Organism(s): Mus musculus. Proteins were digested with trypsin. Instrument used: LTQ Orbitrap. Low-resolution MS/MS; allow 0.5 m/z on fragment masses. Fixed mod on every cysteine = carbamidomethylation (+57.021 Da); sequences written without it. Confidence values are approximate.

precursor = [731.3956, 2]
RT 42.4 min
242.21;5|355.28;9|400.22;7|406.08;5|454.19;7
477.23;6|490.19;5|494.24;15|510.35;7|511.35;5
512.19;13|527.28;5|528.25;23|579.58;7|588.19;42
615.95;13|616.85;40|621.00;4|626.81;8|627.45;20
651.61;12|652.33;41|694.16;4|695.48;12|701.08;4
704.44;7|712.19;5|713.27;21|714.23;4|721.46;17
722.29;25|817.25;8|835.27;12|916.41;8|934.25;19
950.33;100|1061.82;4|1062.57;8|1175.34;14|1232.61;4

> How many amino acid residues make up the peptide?
14 residues long.

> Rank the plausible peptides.
ASAGPQPLLVQSCK[Label:13C(6)]
Reliability: firm

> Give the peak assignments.
- 950.33: y8
- 588.19: y10(2+)
- 652.33: y12(2+)
- 616.85: y11(2+)
- 528.25: y4
- 627.45: y5
- 934.25: b10
- 494.24: b6-18
- 1175.34: y10
- 512.19: b6
- 835.27: b9
- 916.41: b10-18
- 1062.57: b11
- 817.25: b9-18
- 400.22: y3
- 510.35: y4-18
- 704.44: b8-18
- 1232.61: y11